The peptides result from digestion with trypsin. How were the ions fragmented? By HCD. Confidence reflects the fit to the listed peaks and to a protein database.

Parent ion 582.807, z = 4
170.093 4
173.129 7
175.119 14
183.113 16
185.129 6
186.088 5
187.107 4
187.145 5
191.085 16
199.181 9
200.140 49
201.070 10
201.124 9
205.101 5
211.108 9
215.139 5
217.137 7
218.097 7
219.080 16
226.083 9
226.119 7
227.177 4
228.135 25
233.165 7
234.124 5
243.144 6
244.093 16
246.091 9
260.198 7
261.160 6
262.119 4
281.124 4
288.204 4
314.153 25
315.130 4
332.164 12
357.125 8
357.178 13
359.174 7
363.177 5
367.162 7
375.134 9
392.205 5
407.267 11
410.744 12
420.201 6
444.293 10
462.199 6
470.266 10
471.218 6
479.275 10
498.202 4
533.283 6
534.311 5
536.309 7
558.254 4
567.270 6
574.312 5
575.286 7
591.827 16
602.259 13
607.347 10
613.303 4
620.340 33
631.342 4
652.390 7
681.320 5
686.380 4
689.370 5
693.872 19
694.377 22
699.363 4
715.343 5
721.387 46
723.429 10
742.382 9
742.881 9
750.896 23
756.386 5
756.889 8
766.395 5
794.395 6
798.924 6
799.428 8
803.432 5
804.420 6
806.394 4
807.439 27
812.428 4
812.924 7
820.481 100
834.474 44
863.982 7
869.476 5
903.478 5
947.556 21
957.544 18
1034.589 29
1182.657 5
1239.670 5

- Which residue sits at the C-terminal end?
  Arginine, symbol R.

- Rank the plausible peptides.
  NLENMILNFGPQHPAAHGVLR
Confidence in the match: 99%

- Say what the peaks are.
  - y1, 175.119
- internal IL-CO, 199.181
- a2, 200.140
- b2-NH3, 211.108
- internal NM-CO, 218.097
- internal EN-H2O, 226.083
- internal PQ, 226.119
- internal IL, 227.177
- b2, 228.135
- internal NF-CO, 234.124
- internal EN, 244.093
- internal NM, 246.091
- internal NF, 262.119
- y2, 288.204
- internal ENM-H2O, 357.125
- b3, 357.178
- internal NMI, 359.174
- internal PQH, 363.177
- internal ENM, 375.134
- y8 2+, 410.744
- internal GPQH, 420.201
- y4, 444.293
- b4, 471.218
- y9 2+, 479.275
- internal PAAHGV, 533.283
- y11 2+, 591.827
- b5, 602.259
- y12 2+, 620.340
- y6, 652.390
- y13 2+, 693.872
- y13 2+ M+1, 694.377
- b6, 715.343
- y7, 723.429
- y14-NH3 2+, 742.382
- y14-NH3 2+ M+1, 742.881
- y14 2+, 750.896
- b14-H2O 2+, 794.395
- y15-NH3 2+, 798.924
- y15-NH3 2+ M+1, 799.428
- y15 2+, 807.439
- y8, 820.481
- y16 2+, 863.982
- y9, 957.544
- y11, 1182.657
- y12, 1239.670

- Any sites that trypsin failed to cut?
  No missed sites.

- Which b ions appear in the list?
  b2, b3, b4, b5 and b6.